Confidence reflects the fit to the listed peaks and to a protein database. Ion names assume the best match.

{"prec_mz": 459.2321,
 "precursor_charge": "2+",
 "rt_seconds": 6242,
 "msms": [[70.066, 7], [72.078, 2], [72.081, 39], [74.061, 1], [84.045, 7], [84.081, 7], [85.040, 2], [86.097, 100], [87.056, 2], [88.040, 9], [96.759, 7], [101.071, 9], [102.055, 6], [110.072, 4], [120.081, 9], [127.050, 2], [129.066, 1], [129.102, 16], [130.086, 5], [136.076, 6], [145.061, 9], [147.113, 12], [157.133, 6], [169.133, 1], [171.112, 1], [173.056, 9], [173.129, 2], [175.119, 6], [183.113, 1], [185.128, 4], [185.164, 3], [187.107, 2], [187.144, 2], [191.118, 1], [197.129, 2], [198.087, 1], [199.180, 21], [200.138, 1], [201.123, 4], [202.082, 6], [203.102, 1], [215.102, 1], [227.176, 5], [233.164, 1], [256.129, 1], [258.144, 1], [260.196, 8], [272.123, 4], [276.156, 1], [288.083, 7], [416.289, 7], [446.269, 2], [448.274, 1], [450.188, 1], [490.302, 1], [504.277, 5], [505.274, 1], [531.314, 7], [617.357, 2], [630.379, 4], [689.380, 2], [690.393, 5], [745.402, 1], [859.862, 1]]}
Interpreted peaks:
  147.113 y1
  260.196 y2
  416.289 y4
  531.314 y5
  630.379 y6
  745.402 y7
  173.056 b2
  288.083 b3
  129.102 y1-H2O
  130.086 y1-NH3
  88.040 a1
  145.061 a2
  187.107 internal DV-CO
  215.102 internal DV
  272.123 internal GDV
  72.081 V immonium
  84.081 K-NH3 immonium
  86.097 L/I immonium
Proposed peptide: DGDVDGVLK
Est. probability: 99%
Elemental formula: C38H64N10O16 | Calculated mass: 916.4502 Da | Precursor mass error: -0.6 ppm | Intensity explained: 60% | Cleavages seen: 6 of 8 | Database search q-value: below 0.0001 | Precursor neutral mass: 916.450 Da | Order not fixed by the main ion series: D1-G2, G6-V7

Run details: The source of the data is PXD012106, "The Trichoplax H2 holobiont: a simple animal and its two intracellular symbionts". The sample was prepared from Trichoplax sp. H2. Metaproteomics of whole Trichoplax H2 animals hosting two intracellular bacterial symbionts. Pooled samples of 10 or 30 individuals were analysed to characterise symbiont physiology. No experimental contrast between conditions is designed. Conditions of this sample: material: whole animals. Proteolysis was carried out with trypsin. Instrument and fragmentation method: Q Exactive, HCD.